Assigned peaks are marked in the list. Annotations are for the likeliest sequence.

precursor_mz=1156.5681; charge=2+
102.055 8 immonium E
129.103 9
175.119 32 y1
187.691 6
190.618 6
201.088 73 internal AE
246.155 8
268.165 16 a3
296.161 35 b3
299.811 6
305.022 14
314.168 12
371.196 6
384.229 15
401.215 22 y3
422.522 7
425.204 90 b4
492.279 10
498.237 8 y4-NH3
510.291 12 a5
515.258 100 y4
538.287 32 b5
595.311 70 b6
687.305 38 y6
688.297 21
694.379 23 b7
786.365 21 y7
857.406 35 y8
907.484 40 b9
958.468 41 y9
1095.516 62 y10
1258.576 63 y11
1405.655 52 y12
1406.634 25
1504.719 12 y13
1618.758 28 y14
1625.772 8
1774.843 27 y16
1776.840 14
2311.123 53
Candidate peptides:
#1 (pyro)-QLAEIGVNVFYHTAVGDNPER 0.99
Molecular formula: C103H154N28O33
Mass error: -0.7 ppm
Backbone bonds with an ion: 16 of 20
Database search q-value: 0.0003

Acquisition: Sample organism: Bacillus subtilis subsp. subtilis str. 168. Recorded for this sample: strain: 168. For digestion, trypsin was used. The instrument was Q Exactive.